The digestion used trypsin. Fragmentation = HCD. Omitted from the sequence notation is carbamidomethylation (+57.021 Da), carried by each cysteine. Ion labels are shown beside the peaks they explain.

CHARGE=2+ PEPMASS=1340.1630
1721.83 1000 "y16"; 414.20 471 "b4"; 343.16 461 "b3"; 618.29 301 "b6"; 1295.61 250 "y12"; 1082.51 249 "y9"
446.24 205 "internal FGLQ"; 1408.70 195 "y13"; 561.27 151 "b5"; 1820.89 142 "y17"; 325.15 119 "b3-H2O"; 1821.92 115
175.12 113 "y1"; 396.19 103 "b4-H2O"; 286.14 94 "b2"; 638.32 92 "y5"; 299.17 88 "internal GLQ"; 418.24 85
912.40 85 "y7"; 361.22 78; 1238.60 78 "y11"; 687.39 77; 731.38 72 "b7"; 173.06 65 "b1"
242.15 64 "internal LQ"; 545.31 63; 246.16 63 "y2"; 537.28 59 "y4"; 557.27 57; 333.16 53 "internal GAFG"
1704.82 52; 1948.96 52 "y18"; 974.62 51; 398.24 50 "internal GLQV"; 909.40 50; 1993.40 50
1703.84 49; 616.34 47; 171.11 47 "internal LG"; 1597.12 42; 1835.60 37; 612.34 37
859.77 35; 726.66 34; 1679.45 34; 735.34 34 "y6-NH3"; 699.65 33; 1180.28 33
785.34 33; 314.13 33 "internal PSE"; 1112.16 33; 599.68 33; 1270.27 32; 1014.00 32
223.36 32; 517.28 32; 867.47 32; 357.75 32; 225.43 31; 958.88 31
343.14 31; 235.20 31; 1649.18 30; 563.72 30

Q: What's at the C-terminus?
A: Residue: arginine (R).

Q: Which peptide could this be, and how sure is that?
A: [+43.0058]-ELGAFGLQVPSELGGVGLCNTQYAR
Match confidence: 99%

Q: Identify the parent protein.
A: Very long-chain specific acyl-CoA dehydrogenase, mitochondrial (ACADVL, P49748), residues 138 to 162.

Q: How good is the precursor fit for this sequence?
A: The m/z calculates to 1340.1634, so the error is -0.3 ppm.

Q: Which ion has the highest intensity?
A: mz=1721.83; ion=y16; description=the last 16 residues (PSELGGVGLCNTQYAR), charge 1+